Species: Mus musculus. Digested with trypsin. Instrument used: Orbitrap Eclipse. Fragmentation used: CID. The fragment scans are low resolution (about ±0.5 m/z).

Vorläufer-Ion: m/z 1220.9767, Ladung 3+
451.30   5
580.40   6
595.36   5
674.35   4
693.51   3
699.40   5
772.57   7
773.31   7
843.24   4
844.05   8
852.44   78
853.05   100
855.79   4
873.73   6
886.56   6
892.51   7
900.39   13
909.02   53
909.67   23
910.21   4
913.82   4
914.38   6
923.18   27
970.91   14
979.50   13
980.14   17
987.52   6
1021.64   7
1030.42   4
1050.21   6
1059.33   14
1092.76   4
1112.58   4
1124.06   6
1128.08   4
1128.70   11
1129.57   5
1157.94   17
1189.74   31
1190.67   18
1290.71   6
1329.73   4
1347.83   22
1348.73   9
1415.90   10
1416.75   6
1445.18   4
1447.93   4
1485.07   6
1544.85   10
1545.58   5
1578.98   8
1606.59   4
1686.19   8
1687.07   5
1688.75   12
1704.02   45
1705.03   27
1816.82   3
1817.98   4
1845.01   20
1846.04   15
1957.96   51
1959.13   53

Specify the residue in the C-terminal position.
K, lysine.

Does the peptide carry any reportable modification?
Yes. Modification entry: a TMTpro tag on the N-terminus, carbamidomethylation on C20 and a TMTpro tag on K31.

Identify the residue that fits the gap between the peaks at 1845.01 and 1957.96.
Observed 112.95, residue mass 113.08, matched to leucine or isoleucine (L/I).

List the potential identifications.
(tmtpro)-SLGPLGGGGQTWEGSGVLPC(cam)VGTPAEQALEK(tmtpro)
Chance of being right: 99%

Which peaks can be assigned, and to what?
451.30 = y1+; 580.40 = y2+; 595.36 = y8++; 674.35 = y10++; 693.51 = y3+; 772.57 = b5+; 852.44 = y13++; 873.73 = b16++; 886.56 = b7+; 892.51 = y5+; 909.02 = y14++; 923.18 = b17++; 970.91 = b18-H2O++; 979.50 = b18++; 1021.64 = y6+; 1050.21 = y18-H2O++; 1059.33 = y18++; 1092.76 = y7+; 1128.70 = b10+; 1129.57 = b10+ M+1; 1157.94 = b21++; 1189.74 = y8+; 1190.67 = y8+ M+1; 1290.71 = y9+; 1329.73 = y10-H2O+; 1347.83 = y10+; 1348.73 = y10+ M+1; 1415.90 = b12+; 1445.18 = y26++; 1485.07 = b28++; 1544.85 = b13+; 1578.98 = y29++; 1704.02 = y13+; 1705.03 = y13+ M+1; 1845.01 = b17+; 1846.04 = b17+ M+1; 1957.96 = b18+; 1959.13 = b18+ M+1

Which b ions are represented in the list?
b5, b7, b10, b12, b13, b16, b17, b18, b21 and b28.

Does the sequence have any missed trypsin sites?
Zero.

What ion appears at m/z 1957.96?
The peak at m/z 1957.96 comes from b18+, that is, the first 18 residues (SLGPLGGGGQTWEGSGVL), charge 1+.